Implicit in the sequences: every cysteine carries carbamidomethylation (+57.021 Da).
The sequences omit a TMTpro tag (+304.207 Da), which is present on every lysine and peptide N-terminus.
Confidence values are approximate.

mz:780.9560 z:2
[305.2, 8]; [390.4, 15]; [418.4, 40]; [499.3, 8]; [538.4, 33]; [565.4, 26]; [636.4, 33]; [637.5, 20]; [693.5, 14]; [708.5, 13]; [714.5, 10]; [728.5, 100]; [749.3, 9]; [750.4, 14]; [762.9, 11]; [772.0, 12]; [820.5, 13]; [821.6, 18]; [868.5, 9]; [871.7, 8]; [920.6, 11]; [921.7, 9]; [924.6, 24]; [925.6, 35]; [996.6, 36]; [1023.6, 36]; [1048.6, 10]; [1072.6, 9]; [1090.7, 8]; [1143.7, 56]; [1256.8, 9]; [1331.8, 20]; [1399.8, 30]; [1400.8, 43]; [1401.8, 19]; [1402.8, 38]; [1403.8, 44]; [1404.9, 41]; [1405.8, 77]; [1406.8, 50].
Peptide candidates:
* LFAGCAVKS [99%]
Modifications: only the fixed ones; Share of listed intensity explained: 49%; Bond coverage: 8 of 8; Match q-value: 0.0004; Protein: DNA polymerase alpha catalytic subunit (POLA1, P09884); Neutral mass: 1559.897 Da; Order taken from the database: none
Identified fragments: y2 538.4; y3 637.5; y4 708.5; y5 868.5; y6 925.6; y7 996.6; y8 1143.7; b1 418.4; b2 565.4; b3 636.4; b4 693.5; b6 924.6; b7 1023.6; b8++ 728.5; a1 390.4; prec-H2O++ 772.0

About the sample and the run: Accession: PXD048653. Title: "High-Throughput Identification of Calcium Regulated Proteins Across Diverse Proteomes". Sampled organism(s): Homo sapiens. The sample: strain: HEK293T; material: cell lysate, soluble fraction after heating; treatment: thermal gradient 42-62 °C (PISA); fraction: 3. The peptides result from digestion with trypsin. Fragment spectra were generated by CID and measured on Orbitrap Eclipse. MS2 resolution: low (0.5 m/z tolerance).